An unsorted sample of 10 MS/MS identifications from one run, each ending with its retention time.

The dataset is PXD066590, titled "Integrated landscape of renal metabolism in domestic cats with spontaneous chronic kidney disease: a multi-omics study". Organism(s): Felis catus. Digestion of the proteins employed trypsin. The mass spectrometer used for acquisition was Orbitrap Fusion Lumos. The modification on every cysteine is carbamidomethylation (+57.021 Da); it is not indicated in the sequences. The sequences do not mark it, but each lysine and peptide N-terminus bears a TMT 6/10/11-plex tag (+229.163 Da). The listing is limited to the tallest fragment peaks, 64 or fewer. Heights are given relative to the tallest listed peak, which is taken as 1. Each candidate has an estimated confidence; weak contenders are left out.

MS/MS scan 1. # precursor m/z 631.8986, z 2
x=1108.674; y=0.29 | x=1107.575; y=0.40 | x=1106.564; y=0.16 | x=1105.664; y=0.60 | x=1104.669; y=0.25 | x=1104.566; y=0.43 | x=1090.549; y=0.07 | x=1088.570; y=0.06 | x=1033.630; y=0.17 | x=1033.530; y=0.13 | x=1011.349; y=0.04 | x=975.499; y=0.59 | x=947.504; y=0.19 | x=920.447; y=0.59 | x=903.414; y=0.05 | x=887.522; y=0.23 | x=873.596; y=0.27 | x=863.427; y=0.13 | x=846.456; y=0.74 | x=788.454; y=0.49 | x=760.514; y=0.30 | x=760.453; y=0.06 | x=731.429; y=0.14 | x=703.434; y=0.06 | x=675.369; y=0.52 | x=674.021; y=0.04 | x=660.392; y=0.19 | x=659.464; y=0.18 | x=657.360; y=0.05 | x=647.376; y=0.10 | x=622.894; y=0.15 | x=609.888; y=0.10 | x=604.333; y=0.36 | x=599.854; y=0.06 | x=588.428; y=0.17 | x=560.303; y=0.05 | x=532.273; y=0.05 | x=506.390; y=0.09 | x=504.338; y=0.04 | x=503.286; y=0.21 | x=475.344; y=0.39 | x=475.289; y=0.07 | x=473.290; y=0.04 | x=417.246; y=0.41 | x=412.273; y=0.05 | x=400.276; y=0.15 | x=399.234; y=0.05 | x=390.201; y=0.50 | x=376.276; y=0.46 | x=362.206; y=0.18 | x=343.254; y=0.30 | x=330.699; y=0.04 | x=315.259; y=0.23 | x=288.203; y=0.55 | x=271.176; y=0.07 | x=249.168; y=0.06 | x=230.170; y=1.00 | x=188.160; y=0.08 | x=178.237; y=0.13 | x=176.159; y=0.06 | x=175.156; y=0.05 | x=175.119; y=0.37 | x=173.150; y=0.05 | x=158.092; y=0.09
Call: CLTAIVK [99%]
Peak assignments: {"cleaved tag": 230.17, "b4": 675.37, "b1": 390.20, "b5": 788.45, "y1": 376.28, "y2": 475.34, "b3": 604.33, "y5": 760.51, "y6": 873.60, "b6": 887.52, "b2": 503.29, "y4": 659.46, "a1": 362.21, "y3": 588.43, "parent-H2O(2+)": 622.89, "a4": 647.38, "a2": 475.29, "b4-H2O": 657.36}
Recorded at 73.7 min

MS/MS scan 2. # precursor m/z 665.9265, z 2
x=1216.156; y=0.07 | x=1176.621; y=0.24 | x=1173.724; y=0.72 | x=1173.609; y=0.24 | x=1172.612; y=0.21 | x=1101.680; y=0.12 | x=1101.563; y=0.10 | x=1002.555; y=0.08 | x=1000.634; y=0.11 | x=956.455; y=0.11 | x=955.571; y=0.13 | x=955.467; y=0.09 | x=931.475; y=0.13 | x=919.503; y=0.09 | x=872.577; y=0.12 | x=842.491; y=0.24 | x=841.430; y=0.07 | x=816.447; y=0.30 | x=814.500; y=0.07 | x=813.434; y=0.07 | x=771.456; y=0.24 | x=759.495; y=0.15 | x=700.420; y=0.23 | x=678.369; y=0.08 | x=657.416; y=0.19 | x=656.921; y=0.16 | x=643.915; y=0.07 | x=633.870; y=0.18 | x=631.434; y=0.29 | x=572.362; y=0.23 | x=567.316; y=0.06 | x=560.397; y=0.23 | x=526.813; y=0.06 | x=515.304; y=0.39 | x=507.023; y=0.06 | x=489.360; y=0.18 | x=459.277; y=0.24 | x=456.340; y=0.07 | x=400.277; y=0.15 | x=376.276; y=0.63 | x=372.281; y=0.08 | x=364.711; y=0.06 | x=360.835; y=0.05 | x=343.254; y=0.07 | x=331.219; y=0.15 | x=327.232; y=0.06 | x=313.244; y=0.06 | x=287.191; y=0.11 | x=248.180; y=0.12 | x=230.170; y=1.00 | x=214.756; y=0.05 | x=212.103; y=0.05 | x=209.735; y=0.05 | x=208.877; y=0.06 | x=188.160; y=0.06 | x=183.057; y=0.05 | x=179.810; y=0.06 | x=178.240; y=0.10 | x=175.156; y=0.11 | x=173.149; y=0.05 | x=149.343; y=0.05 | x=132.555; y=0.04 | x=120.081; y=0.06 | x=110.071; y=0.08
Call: TQLQAAIK [99%]
Peak assignments: {"cleaved tag": 230.17, "y1": 376.28, "y4": 631.43, "b2": 459.28, "b5": 771.46, "b6": 842.49, "b4": 700.42, "b3": 572.36, "y3": 560.40, "parent-NH3(2+)": 657.42, "y2": 489.36, "parent-H2O(2+)": 656.92, "y5": 759.50, "b1": 331.22, "b7": 955.57, "y6": 872.58, "y7": 1000.63, "a6": 814.50}
Recorded at 44.6 min

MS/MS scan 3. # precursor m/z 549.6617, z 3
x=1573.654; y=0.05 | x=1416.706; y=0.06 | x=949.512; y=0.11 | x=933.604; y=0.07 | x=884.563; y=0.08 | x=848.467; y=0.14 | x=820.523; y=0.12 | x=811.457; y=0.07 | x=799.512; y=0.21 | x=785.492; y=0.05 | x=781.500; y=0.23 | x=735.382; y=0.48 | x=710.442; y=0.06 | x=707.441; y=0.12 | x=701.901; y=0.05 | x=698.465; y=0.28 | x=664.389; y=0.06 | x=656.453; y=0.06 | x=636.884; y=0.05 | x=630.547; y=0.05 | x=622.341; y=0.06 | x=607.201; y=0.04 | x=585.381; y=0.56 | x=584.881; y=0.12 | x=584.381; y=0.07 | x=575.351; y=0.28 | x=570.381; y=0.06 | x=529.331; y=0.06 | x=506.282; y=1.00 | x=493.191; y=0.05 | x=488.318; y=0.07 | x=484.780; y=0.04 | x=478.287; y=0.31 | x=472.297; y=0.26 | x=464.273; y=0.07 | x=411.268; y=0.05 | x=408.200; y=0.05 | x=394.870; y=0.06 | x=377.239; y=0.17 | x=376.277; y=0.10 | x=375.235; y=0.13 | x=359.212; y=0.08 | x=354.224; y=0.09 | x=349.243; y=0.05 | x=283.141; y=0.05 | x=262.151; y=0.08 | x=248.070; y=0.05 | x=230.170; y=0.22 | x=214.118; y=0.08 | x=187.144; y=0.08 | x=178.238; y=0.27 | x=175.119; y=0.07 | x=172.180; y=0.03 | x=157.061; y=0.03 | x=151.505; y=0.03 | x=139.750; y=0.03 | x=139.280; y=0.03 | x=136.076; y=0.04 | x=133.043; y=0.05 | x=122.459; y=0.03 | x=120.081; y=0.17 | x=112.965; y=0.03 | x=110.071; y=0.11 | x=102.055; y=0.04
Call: ELIITLCSLISR [99%]
Peak assignments: {"b3": 585.38, "y6": 735.38, "b4": 698.47, "y5": 575.35, "b2": 472.30, "b5-H2O": 781.50, "cleaved tag": 230.17, "b5": 799.51, "y7": 848.47, "y3": 375.24, "y8": 949.51, "y2": 262.15, "b1": 359.21, "y4": 488.32, "y1": 175.12, "immonium C(cam)": 133.04, "immonium E": 102.06}
Recorded at 155.6 min

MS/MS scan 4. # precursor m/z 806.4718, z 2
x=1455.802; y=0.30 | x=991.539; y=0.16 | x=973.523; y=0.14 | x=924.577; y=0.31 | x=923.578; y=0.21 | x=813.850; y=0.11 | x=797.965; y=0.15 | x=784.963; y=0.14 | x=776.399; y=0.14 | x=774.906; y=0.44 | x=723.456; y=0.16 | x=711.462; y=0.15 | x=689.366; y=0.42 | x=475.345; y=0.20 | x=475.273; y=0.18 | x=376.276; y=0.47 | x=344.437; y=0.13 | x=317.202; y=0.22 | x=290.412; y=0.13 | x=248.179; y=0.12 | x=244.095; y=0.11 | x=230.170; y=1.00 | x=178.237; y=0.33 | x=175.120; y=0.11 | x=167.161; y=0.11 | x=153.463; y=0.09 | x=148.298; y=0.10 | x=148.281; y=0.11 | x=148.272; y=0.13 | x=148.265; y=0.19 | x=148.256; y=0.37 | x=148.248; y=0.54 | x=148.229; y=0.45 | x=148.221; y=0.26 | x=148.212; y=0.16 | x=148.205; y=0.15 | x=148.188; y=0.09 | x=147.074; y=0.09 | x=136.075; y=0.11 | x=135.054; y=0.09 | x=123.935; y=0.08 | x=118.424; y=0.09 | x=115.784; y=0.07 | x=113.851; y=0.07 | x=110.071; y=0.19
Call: SASVDSLTFVK [99%]
Peak assignments: {"cleaved tag": 230.17, "y1": 376.28, "b5": 689.37, "b1": 317.20, "y6": 923.58, "y2": 475.35, "b3": 475.27, "y4": 723.46, "parent-NH3(2+)": 797.97, "b6": 776.40}
Recorded at 104.9 min

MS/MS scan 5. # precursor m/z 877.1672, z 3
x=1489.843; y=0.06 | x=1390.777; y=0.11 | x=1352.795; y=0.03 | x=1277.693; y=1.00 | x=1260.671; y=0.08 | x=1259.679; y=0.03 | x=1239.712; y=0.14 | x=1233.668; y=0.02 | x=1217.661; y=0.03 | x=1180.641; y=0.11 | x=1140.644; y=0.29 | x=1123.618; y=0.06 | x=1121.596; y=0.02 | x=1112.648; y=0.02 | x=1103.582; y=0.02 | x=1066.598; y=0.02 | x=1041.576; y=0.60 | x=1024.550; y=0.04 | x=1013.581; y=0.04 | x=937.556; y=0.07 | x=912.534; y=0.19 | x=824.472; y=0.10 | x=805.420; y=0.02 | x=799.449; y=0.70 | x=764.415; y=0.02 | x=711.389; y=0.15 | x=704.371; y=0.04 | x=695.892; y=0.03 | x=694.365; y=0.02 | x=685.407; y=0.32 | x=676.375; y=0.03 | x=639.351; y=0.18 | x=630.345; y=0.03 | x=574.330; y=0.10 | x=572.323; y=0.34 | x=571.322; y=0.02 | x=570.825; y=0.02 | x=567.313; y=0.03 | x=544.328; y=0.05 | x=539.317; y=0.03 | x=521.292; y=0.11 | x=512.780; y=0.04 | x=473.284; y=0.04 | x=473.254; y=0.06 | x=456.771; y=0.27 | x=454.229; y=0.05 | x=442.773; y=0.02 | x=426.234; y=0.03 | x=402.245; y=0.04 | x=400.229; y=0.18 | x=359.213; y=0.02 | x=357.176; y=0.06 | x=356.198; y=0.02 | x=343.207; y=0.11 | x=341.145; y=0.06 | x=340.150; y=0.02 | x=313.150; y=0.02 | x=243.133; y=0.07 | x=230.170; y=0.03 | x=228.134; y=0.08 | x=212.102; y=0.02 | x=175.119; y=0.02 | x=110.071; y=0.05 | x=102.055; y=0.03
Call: ENVLNLEVVLPGGELLHTAGLGR [99%]
Peak assignments: {"y13": 1277.69, "b5": 799.45, "b7": 1041.58, "b3": 572.32, "b4": 685.41, "b8": 1140.64, "b6": 912.53, "y13(2+)": 639.35, "y7": 711.39, "b9": 1239.71, "y12": 1180.64, "y14": 1390.78, "y8": 824.47, "y6": 574.33, "y13-NH3": 1260.67, "int(LN)": 228.13, "int(LE)": 243.13, "y9": 937.56, "y15": 1489.84, "int(NLE)": 357.18, "y11": 1123.62, "int(PGGE)": 341.15, "b2": 473.25, "a3": 544.33, "int(PGGEL)": 454.23, "immonium H": 110.07, "y5": 473.28, "y4": 402.25, "b7-NH3": 1024.55, "a7": 1013.58, "y13-H2O": 1259.68, "b10": 1352.80, "y14(2+)": 695.89, "cleaved tag": 230.17, "int(PGGELL)": 567.31, "immonium E": 102.06, "y13-H2O(2+)": 630.35, "y7(2+)": 356.20, "int(PGG)": 212.10, "b1": 359.21, "y7-NH3": 694.37, "y10": 1066.60, "a8": 1112.65, "y1": 175.12}
Recorded at 150.1 min

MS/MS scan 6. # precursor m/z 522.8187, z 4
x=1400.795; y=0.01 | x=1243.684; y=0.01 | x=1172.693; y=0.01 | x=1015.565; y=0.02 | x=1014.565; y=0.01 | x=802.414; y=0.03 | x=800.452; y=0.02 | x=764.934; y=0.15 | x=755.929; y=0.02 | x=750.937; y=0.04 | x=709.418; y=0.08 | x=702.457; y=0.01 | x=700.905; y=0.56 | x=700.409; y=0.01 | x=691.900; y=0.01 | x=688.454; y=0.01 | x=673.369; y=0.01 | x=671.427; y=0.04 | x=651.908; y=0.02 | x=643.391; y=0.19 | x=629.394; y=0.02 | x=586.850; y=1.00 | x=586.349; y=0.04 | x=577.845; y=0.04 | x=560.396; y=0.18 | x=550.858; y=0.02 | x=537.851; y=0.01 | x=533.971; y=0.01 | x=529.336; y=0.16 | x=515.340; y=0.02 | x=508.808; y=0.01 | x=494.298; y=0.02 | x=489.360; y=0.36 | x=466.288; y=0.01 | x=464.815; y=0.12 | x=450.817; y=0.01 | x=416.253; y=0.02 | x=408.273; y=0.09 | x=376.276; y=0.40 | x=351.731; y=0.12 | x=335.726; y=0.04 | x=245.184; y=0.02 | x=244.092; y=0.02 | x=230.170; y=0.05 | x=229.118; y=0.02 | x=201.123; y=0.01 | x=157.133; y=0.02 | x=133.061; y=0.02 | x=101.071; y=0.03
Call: KDILEDLDQALK [99%]
Peak assignments: {"b6(2+)": 586.85, "b8(2+)": 700.91, "y1": 376.28, "y2": 489.36, "b7(2+)": 643.39, "y3": 560.40, "b5(2+)": 529.34, "b9(2+)": 764.93, "b2(2+)": 351.73, "b4(2+)": 464.82, "b3(2+)": 408.27, "cleaved tag": 230.17, "y4-NH3": 671.43, "b6-H2O(2+)": 577.85, "immonium Q": 101.07, "b10(2+)": 800.45, "b9-H2O(2+)": 755.93, "int(DQ)": 244.09, "int(DI)": 229.12, "y2(2+)": 245.18, "y4": 688.45, "int(DI-CO)": 201.12, "b8-H2O(2+)": 691.90, "b2": 702.46, "b8": 1400.80, "b6": 1172.69, "y7-NH3": 1014.57}
Recorded at 142.6 min

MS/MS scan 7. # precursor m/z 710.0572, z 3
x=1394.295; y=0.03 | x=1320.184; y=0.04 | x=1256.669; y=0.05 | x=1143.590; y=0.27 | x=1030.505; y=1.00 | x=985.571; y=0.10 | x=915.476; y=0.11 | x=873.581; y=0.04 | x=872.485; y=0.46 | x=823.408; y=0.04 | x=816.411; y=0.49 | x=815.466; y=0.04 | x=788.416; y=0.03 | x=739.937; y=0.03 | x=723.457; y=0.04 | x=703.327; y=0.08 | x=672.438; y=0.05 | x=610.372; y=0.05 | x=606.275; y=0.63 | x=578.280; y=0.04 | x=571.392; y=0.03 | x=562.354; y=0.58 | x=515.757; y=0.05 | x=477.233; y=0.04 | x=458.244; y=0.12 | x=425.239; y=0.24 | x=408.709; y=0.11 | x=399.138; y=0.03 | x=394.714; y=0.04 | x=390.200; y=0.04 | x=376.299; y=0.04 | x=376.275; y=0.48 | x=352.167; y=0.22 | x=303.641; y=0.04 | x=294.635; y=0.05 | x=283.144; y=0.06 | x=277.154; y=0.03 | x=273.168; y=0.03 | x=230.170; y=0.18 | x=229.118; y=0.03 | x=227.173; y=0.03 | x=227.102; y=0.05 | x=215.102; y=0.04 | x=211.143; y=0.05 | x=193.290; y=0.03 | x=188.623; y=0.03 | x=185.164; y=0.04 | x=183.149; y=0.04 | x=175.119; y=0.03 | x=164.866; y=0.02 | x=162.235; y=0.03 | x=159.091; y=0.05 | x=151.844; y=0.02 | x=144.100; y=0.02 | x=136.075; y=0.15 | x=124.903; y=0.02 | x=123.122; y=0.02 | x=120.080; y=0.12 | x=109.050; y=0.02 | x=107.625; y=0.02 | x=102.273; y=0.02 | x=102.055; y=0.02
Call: CSEPLVDLIYFWK [99%]
Peak assignments: {"b7": 1030.51, "b3": 606.28, "y2": 562.35, "b5": 816.41, "y1": 376.28, "y4": 872.49, "b8": 1143.59, "int(PLVD)": 425.24, "cleaved tag": 230.17, "immonium Y": 136.08, "immonium F": 120.08, "b6": 915.48, "y5": 985.57, "b4": 703.33, "int(EP)": 227.10, "int(PL)": 211.14, "immonium W": 159.09, "b9": 1256.67, "b2": 477.23, "b1": 390.20, "a3": 578.28, "int(PL-CO)": 183.15, "int(VD)": 215.10, "a5": 788.42, "int(IY)": 277.15, "int(DL)": 229.12, "y2-NH3(2+)": 273.17, "int(LI)": 227.17, "immonium E": 102.06}
Recorded at 162.7 min

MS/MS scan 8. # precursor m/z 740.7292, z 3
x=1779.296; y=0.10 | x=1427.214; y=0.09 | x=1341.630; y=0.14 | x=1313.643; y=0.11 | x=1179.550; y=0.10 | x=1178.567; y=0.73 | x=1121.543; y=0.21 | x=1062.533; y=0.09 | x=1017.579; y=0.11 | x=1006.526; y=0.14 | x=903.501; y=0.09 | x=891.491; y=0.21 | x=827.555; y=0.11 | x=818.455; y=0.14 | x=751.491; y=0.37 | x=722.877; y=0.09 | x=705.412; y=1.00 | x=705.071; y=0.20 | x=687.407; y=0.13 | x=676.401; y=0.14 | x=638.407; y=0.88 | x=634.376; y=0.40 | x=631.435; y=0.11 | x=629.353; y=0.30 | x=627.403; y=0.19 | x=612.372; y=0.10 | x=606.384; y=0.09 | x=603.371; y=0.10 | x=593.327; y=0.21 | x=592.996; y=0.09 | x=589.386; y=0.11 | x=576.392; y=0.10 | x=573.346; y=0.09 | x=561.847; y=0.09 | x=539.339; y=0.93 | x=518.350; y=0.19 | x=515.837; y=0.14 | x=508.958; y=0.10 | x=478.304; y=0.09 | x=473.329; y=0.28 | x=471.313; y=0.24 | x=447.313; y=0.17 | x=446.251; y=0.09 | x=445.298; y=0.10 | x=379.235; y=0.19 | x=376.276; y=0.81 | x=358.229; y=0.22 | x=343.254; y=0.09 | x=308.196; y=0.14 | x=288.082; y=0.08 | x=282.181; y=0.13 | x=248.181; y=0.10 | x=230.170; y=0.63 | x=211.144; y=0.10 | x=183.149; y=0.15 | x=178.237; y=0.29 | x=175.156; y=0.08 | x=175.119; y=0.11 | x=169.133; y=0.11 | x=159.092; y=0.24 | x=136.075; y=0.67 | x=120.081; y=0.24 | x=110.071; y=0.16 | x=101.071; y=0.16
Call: QLYAWDDGYQIVYK [99%]
Peak assignments: {"b4": 705.41, "y2": 539.34, "y3": 638.41, "y1": 376.28, "b8": 1178.57, "immonium Y": 136.08, "cleaved tag": 230.17, "b3": 634.38, "y4": 751.49, "immonium W": 159.09, "b2": 471.31, "b1": 358.23, "b5": 891.49, "b7": 1121.54, "immonium Q": 101.07, "b6": 1006.53, "b9": 1341.63, "b4-H2O": 687.41, "a9": 1313.64, "a3": 606.38, "int(DDG)": 288.08}
Recorded at 138.0 min

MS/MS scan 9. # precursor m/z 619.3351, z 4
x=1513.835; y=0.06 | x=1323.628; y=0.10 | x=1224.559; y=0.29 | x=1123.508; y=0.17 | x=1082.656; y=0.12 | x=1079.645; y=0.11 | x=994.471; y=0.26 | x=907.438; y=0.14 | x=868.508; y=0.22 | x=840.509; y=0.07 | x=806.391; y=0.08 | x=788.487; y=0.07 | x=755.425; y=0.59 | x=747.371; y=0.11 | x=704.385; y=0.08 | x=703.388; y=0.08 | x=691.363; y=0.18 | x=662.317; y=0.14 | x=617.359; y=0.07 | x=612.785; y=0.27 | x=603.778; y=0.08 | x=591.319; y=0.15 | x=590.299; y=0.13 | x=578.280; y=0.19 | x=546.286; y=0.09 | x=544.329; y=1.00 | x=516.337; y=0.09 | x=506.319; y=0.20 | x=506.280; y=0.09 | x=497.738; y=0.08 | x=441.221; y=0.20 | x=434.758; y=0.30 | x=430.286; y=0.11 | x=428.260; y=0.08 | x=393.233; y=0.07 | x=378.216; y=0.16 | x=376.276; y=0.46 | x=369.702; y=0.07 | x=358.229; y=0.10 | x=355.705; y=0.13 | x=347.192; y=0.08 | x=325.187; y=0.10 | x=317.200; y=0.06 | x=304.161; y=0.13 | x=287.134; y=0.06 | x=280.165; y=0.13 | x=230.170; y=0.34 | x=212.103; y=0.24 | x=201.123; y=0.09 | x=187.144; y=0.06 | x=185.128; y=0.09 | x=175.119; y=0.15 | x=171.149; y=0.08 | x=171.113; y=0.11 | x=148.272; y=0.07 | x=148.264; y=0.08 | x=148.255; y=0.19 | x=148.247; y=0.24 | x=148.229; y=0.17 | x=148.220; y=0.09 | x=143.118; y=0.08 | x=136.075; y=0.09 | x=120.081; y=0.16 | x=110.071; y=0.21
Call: SLNPNLLAVVTESTDIHHER [99%]
Peak assignments: {"b3": 544.33, "b5": 755.43, "cleaved tag": 230.17, "y10": 1224.56, "y10(2+)": 612.79, "y8": 994.47, "int(NP)": 212.10, "b6": 868.51, "immonium H": 110.07, "y3": 441.22, "y4": 578.28, "y5": 691.36, "y9": 1123.51, "y1": 175.12, "y11(2+)": 662.32, "y7": 907.44, "y2": 304.16, "y13(2+)": 747.37, "int(AV)": 171.11, "b2": 430.29, "y11": 1323.63, "int(LNP)": 325.19, "a3": 516.34, "int(LA)": 185.13, "int(VT)": 201.12, "y8(2+)": 497.74, "y6": 806.39, "y10-H2O(2+)": 603.78, "int(AV-CO)": 143.12, "a6": 840.51, "b1": 317.20, "y2-NH3": 287.13}
Recorded at 119.6 min

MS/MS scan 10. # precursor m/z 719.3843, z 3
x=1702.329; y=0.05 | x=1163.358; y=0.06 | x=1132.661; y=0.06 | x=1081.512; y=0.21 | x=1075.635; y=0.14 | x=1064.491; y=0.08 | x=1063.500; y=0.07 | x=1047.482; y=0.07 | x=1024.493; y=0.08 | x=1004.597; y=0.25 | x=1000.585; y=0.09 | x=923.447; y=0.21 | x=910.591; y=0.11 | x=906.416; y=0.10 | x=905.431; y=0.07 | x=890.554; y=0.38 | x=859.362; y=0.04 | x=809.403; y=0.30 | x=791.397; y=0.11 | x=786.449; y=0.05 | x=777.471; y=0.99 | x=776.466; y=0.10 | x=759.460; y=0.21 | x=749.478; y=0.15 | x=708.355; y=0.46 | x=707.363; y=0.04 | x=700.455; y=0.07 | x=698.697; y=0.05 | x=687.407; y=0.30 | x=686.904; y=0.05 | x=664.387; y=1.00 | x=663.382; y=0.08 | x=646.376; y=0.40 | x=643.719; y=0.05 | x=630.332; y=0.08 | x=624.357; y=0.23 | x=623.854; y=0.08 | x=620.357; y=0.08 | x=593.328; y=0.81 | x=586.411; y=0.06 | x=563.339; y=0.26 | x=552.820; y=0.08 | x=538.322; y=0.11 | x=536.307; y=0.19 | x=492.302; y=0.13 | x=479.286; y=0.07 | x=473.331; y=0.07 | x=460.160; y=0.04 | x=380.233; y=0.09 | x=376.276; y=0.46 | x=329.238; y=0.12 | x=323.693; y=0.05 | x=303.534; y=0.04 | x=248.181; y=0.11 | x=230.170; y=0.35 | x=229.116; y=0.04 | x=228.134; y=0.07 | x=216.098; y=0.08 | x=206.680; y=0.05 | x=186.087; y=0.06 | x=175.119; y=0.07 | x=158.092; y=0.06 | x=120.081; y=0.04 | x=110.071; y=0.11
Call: VYATILNAGTNTDGCK [99%]
Peak assignments: {"b4": 664.39, "b5": 777.47, "y3": 593.33, "y4": 708.36, "y1": 376.28, "b4-H2O": 646.38, "b6": 890.55, "cleaved tag": 230.17, "y5": 809.40, "b3": 563.34, "b7": 1004.60, "b5-H2O": 759.46, "y6": 923.45, "y8": 1081.51, "y2": 536.31, "a5": 749.48, "b8": 1075.64, "b2": 492.30, "b1": 329.24, "y5-H2O": 791.40, "y6-NH3": 906.42, "y7": 1024.49, "int(TN)": 216.10, "y8-NH3": 1064.49, "y8-H2O": 1063.50, "int(LN)": 228.13, "y6-H2O": 905.43, "int(NA-CO)": 158.09, "b9": 1132.66, "int(NA)": 186.09}
Recorded at 110.1 min